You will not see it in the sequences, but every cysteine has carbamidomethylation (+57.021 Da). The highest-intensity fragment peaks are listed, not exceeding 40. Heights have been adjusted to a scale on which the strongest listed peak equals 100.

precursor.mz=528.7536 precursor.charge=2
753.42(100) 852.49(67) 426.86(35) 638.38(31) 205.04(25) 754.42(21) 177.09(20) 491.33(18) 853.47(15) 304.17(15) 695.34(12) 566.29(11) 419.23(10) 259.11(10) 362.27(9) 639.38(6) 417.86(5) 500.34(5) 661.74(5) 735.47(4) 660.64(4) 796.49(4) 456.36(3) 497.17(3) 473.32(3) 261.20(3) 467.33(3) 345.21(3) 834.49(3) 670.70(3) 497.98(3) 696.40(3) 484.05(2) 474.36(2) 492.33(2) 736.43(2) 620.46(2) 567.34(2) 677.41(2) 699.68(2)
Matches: {"GFVDFETNK": "99%"}
Intensity explained: 90%
Backbone bonds with an ion: 7 of 8
Protein's organism: Mesomycoplasma hyopneumoniae
Precursor neutral mass: 1055.493 Da
Residues whose order the peaks leave open: N8-K9
Peak annotations: 177.09 is a2, 205.04 is b2, 261.20 is y2, 304.17 is b3, 345.21 is y3-NH3, 362.27 is y3, 419.23 is b4, 426.86 is y7 2+, 473.32 is y4-H2O, 491.33 is y4, 492.33 is y4 iso1, 500.34 is y8 2+, 566.29 is b5, 567.34 is b5 iso1, 620.46 is y5-H2O, 638.38 is y5, 639.38 is y5 iso1, 677.41 is b6-H2O, 695.34 is b6, 696.40 is b6 iso1, 735.47 is y6-H2O, 753.42 is y6, 754.42 is y6 iso1, 796.49 is b7, 834.49 is y7-H2O, 852.49 is y7, 853.47 is y7 iso1

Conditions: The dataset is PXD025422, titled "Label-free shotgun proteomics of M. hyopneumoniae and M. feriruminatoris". Species in the dataset: Mesomycoplasma hyopneumoniae 232 and Mycoplasma feriruminatoris. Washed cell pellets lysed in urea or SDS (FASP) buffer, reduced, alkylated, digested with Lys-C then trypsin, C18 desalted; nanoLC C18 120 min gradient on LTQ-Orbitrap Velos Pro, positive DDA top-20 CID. The sample: strain: 232; material: cells; medium: Hayflick medium without glucose with 0.5% sodium pyruvate; time: 48 h growth. enzyme=trypsin. Which instrument and fragmentation? LTQ Orbitrap Velos and CID. Expect fragment mass errors of up to 0.5 m/z.